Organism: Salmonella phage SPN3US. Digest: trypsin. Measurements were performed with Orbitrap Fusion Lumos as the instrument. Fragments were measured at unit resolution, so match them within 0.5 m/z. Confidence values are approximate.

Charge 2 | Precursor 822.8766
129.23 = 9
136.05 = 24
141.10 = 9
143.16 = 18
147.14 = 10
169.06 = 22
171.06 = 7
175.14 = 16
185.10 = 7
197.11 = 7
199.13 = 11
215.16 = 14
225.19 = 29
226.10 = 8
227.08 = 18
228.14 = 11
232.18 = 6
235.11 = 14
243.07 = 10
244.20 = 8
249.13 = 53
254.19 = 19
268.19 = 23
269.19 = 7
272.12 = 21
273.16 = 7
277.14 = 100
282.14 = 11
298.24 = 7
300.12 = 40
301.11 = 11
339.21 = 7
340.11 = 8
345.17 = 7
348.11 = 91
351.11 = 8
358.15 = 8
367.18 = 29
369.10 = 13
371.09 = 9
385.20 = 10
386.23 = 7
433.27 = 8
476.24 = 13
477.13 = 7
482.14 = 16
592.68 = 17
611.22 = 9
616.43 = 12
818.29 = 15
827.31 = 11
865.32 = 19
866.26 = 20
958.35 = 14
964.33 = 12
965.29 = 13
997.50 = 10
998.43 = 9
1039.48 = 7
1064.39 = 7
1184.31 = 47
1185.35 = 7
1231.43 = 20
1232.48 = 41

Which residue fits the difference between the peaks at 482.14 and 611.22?
Measured gap 129.08 versus residue mass 129.04: a match to glutamate (E).

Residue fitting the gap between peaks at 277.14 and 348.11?
Observed difference: 70.97. Matching residue: alanine (A). Residue mass: 71.04.

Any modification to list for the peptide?
No modification to report.

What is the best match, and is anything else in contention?
IYALPEMSEEDGYK - almost certain

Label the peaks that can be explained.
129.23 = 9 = ?
136.05 = 24 = Imm-Y
141.10 = 9 = ?
143.16 = 18 = ?
147.14 = 10 = y1
169.06 = 22 = ?
171.06 = 7 = ?
175.14 = 16 = ?
185.10 = 7 = ?
197.11 = 7 = ?
199.13 = 11 = ?
215.16 = 14 = ?
225.19 = 29 = ?
226.10 = 8 = ?
227.08 = 18 = ?
228.14 = 11 = ?
232.18 = 6 = ?
235.11 = 14 = ?
243.07 = 10 = ?
244.20 = 8 = ?
249.13 = 53 = a2
254.19 = 19 = ?
268.19 = 23 = ?
269.19 = 7 = ?
272.12 = 21 = ?
273.16 = 7 = ?
277.14 = 100 = b2
282.14 = 11 = ?
298.24 = 7 = ?
300.12 = 40 = ?
301.11 = 11 = ?
339.21 = 7 = ?
340.11 = 8 = ?
345.17 = 7 = ?
348.11 = 91 = b3
351.11 = 8 = ?
358.15 = 8 = ?
367.18 = 29 = y3
369.10 = 13 = ?
371.09 = 9 = ?
385.20 = 10 = ?
386.23 = 7 = ?
433.27 = 8 = a4
476.24 = 13 = ?
477.13 = 7 = ?
482.14 = 16 = y4
592.68 = 17 = y10++
611.22 = 9 = y5
616.43 = 12 = ?
818.29 = 15 = b7
827.31 = 11 = y7
865.32 = 19 = ?
866.26 = 20 = ?
958.35 = 14 = y8
964.33 = 12 = ?
965.29 = 13 = ?
997.50 = 10 = ?
998.43 = 9 = ?
1039.48 = 7 = ?
1064.39 = 7 = ?
1184.31 = 47 = y10
1185.35 = 7 = y10 iso1
1231.43 = 20 = ?
1232.48 = 41 = ?

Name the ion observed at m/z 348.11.
The signal at m/z 348.11 corresponds to b3, namely the first 3 residues (IYA), charge 1+.

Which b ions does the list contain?
b2, b3 and b7.

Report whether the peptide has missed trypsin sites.
Missed sites: 0.